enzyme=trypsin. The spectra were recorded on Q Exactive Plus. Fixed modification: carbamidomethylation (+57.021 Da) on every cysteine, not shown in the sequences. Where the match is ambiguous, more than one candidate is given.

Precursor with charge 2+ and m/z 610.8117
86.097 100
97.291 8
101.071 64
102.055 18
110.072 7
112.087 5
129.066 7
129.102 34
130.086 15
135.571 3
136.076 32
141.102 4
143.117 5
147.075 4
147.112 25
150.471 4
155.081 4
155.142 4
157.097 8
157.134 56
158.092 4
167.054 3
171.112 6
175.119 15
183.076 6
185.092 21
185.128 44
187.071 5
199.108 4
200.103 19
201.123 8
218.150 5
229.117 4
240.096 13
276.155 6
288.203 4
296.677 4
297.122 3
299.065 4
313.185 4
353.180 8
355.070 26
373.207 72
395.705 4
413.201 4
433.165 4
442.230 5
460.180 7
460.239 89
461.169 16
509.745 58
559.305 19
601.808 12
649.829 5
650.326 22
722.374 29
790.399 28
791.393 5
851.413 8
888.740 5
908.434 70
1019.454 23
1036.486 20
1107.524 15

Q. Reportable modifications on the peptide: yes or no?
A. Negative.

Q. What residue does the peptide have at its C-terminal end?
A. K = lysine.

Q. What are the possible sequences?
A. LAQGEYVSPEK
Conf.: firm
Other contenders: none in contention

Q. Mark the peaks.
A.
147.112 y1
276.155 y2
373.207 y3
460.239 y4
559.305 y5
722.374 y6
851.413 y7
908.434 y8
1036.486 y9
1107.524 y10
185.128 b2
313.185 b3
129.102 y1-H2O
130.086 y1-NH3
442.230 y4-H2O
1019.454 y9-NH3
509.745 y9-H2O++
353.180 b4-NH3
157.134 a2
601.808 prec-H2O++
157.097 SP-CO internal
185.092 SP internal
187.071 GE internal
200.103 AQ internal
413.201 VSPE internal
86.097 imm. L/I
101.071 imm. Q
102.055 imm. E
136.076 imm. Y

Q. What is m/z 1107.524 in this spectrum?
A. m/z 1107.524 is y10: the last 10 residues (AQGEYVSPEK), charge 1+.

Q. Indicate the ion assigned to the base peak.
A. The peak at m/z 86.097 belongs to imm. L/I, i.e. the immonium ion of leucine or isoleucine.

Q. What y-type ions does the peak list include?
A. y1, y2, y3, y4, y5, y6, y7, y8, y9 and y10.